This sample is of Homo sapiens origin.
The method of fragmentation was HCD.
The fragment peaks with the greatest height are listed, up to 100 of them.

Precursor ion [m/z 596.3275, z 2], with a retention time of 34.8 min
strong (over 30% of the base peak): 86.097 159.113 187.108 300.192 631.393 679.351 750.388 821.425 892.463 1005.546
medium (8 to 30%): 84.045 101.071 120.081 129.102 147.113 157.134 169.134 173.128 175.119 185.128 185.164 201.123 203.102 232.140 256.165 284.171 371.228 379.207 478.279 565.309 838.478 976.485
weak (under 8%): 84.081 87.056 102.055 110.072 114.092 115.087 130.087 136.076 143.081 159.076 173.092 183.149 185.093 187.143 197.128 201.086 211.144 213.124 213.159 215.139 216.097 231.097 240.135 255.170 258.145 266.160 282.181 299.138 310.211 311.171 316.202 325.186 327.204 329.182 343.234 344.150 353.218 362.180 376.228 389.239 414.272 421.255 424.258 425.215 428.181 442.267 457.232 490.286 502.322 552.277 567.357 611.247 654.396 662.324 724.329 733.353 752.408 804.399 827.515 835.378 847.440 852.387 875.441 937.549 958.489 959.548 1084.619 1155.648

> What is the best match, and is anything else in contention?
  SVLAAANSVFGR | almost certain

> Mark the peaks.
86.097: immonium L/I, 87.056: immonium N, 115.087: internal AA-CO, 120.081: immonium F, 143.081: internal AA, 157.134: internal LA-CO, 159.113: a2, 175.119: y1, 185.128: internal LA, 185.164: internal VL-CO, 187.108: b2, 213.159: internal VL, 232.140: y2, 256.165: internal LAA, 282.181: b3-H2O, 300.192: b3, 327.204: internal LAAA, 343.234: a4, 353.218: b4-H2O, 362.180: y3-NH3, 371.228: b4, 379.207: y3, 414.272: a5, 424.258: b5-H2O, 442.267: b5, 478.279: y4, 565.309: y5, 662.324: y6-NH3, 679.351: y6, 750.388: y7, 804.399: y8-NH3, 821.425: y8, 875.441: y9-NH3, 892.463: y9, 1005.546: y10

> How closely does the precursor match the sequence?
The expected m/z is 596.3277, making the error -0.3 ppm.

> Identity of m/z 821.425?
The signal at m/z 821.425 is annotated y8: the last 8 residues (AANSVFGR), charge 1+.

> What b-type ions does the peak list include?
b2, b3, b4 and b5.